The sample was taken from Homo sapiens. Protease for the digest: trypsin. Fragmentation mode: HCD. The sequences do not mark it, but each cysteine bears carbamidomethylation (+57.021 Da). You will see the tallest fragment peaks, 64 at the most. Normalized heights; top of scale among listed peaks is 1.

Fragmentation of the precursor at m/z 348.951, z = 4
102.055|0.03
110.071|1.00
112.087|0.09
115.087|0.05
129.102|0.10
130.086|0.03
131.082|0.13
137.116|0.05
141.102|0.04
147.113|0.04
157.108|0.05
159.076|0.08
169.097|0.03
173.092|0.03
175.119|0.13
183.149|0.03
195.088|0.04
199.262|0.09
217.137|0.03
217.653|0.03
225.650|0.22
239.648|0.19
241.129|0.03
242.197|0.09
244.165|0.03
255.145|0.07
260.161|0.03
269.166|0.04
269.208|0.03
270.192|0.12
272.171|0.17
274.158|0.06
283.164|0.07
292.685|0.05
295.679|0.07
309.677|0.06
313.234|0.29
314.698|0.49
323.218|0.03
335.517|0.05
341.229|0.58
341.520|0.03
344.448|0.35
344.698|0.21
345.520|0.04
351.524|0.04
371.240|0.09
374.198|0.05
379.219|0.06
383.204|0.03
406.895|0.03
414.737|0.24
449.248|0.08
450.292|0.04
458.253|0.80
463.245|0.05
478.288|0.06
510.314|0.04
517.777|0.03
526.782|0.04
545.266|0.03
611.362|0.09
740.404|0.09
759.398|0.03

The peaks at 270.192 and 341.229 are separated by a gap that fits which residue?
gap=71.037; residue=alanine (A); residue mass=71.037

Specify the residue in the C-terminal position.
R (arginine).

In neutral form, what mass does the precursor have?
The neutral mass is 1391.775 Da, from (m/z − 1.00728) × 4.

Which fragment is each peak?
175.119 y1 +R, 272.171 y2 +P, 371.240 y3 +V, 314.698 y5^2+ +TR, 379.219 y6^2+ +E, 414.737 y7^2+ +A, 458.253 y8^2+ +S, 526.782 y9^2+ +H, 351.524 y9^3+, 270.192 b2 +RI, 341.229 b3 +A, 478.288 b4 +H, 239.648 b4^2+, 283.164 b5^2+ +S, 383.204 b7^2+ +AE, 341.520 b9^3+ +TR, 406.895 b11^3+ +VP, 157.108 y1-H2O, 255.145 y2-NH3, 510.314 y4-NH3, 611.362 y5-NH3, 740.404 y6-NH3, 449.248 y8-H2O^2+, 517.777 y9-H2O^2+, 323.218 b3-H2O, 274.158 b5-H2O^2+, 309.677 b6-H2O^2+, 374.198 b7-H2O^2+, 242.197 a2, 313.234 a3, 450.292 a4, 344.448 p-H2O^4+, 131.082 int(SA-CO), 159.076 int(SA), 102.055 imm(E), 110.071 imm(H), 112.087 imm(R-NH3), 344.698 p-H2O^4+ isotope

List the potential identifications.
RIAHSAETRVPR
Confidence: 0.99

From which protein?
Tudor and KH domain-containing protein (TDRKH, Q9Y2W6), residues 203 to 214.

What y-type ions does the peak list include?
y1, y2, y3, y5, y6, y7, y8 and y9.